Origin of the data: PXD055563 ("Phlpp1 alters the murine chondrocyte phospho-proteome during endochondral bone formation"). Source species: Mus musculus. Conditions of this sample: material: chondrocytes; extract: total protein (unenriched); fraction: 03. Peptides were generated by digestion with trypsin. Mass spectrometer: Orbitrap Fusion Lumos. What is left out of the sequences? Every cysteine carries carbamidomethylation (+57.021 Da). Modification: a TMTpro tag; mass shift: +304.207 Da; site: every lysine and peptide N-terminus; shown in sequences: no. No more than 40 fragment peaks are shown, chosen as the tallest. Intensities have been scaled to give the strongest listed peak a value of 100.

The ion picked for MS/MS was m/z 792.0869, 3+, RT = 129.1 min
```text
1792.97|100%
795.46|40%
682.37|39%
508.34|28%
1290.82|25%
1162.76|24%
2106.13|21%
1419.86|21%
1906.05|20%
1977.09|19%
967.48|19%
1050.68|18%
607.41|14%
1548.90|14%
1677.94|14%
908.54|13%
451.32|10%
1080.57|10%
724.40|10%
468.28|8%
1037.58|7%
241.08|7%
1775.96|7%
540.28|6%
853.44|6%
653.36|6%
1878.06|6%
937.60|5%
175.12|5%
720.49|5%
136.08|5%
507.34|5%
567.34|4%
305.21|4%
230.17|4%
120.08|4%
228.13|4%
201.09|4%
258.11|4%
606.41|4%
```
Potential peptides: {"YVDLIEEQLNEALTTYR": "confident"}
Molecular formula: C100[13C]7H169N23[15N]2O35 | Mass error: +0.0 ppm | Matched intensity: 32% | Backbone bonds with an ion: 13 of 16 | Protein: Rapamycin-insensitive companion of mTOR (Rictor, Q6QI06) | Protein positions: 839-855 | Species: Mus musculus | Neutral mass: 2373.239 Da | Stretches of unproven order: E7-Q8, T14-Y16
Peaks accounted for: y1 175.12 | y4 540.28 | y5 653.36 | y6 724.40 | y7 853.44 | y8 967.48 | y9 1080.57 | b1 468.28 | b2 567.34 | b3 682.37 | b4 795.46 | b5 908.54 | b6 1037.58 | Imm-Y 136.08 | whole tag 305.21